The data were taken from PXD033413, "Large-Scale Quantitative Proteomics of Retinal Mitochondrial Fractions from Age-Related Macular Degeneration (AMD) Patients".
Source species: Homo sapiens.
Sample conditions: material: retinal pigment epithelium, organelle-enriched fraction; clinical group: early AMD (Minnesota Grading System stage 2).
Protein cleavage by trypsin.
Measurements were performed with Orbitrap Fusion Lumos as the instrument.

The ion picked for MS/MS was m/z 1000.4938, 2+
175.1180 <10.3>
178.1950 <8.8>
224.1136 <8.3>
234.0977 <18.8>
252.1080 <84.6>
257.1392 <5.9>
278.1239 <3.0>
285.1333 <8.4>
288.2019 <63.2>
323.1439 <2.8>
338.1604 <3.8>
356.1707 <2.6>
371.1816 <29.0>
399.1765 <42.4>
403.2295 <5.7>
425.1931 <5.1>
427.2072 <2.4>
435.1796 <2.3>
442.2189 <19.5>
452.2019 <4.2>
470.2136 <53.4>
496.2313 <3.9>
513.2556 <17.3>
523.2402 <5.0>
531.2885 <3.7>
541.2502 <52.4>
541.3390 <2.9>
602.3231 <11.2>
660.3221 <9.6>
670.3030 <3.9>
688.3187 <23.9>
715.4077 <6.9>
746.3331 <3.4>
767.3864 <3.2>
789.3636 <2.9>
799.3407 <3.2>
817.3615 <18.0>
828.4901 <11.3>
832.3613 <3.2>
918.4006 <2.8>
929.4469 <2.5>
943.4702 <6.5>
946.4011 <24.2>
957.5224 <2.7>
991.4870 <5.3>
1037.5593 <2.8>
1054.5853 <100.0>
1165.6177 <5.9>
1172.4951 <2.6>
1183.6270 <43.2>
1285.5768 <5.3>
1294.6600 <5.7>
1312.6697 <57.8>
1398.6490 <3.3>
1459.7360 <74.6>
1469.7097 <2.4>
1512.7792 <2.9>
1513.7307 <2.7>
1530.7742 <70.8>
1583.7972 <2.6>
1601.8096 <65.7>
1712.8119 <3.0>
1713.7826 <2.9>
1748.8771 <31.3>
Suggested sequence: GGHFAAFEEPELLAQDIR
Certainty: 99%
Competing matches: none
Elemental formula: C90H134N24O28; Calculated monoisotopic mass: 1998.9799 Da; Precursor error: -3.4 ppm; Matched intensity: 94%; Taxon: Homo sapiens
Ion assignments: 175.1180: y1 | 224.1136: a3 | 234.0977: b3-H2O | 252.1080: b3 | 257.1392: HF-CO internal | 285.1333: HF internal | 288.2019: y2 | 356.1707: HFA internal | 371.1816: a4 | 399.1765: b4 | 403.2295: y3 | 427.2072: HFAA internal | 442.2189: a5 | 452.2019: b5-H2O | 470.2136: b5 | 513.2556: a6 | 523.2402: b6-H2O | 531.2885: y4 | 541.2502: b6 | 602.3231: y5 | 660.3221: a7 | 670.3030: b7-H2O | 688.3187: b7 | 715.4077: y6 | 789.3636: a8 | 817.3615: b8 | 828.4901: y7 | 918.4006: a9 | 943.4702: y16++ | 946.4011: b9 | 991.4870: precursor-H2O++ | 1037.5593: y9-NH3 | 1054.5853: y9 | 1165.6177: y10-H2O | 1172.4951: b11 | 1183.6270: y10 | 1285.5768: b12 | 1294.6600: y11-H2O | 1312.6697: y11 | 1459.7360: y12 | 1469.7097: b14 | 1530.7742: y13 | 1583.7972: y14-H2O | 1601.8096: y14 | 1748.8771: y15